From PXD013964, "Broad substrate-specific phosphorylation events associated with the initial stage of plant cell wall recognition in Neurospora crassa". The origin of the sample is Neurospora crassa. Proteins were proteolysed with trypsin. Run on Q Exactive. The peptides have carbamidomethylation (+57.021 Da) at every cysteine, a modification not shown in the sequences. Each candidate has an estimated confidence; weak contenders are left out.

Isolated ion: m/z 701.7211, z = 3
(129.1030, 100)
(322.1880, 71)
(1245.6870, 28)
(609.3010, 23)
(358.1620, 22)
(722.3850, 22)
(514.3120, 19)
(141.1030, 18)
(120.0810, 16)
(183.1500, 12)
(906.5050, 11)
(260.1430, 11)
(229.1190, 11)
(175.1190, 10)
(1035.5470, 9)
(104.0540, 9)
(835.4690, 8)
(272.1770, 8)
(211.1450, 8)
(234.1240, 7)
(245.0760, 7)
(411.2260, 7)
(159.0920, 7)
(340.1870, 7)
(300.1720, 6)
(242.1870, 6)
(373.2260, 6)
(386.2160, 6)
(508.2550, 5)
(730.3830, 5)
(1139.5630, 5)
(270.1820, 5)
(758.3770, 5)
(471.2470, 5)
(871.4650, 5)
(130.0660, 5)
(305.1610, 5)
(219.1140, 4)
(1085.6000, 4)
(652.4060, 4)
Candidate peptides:
1. MKLDELKPLEALLTADFR [0.99]
Precursor error: -1.5 ppm | Share of listed intensity explained: 61% | Backbone bonds with an ion: 13 of 17 | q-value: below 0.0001 | From protein: glutamate--tRNA ligase (NCU08894, Q1K698) | Species: Neurospora crassa | Observed mass: 2102.141 Da | Order taken from the database: M1-K2, D4-L6, P8-L9
Peak assignments: 104.05: imm(M) | 120.08: imm(F) | 175.12: y1 | 183.15: PL-CO internal | 211.15: PL internal | 219.11: y3^2 | 229.12: LD internal | 242.19: KL internal | 245.08: DE internal | 260.14: b2 | 305.16: y2-NH3 | 322.19: y2 | 340.19: PLE internal | 358.16: LDE internal | 373.23: b3 | 411.23: PLEA internal | 471.25: LDEL internal | 508.26: y4 | 609.30: y5 | 722.39: y6 | 730.38: b6 | 835.47: y7 | 906.51: y8 | 1035.55: y9 | 1245.69: y11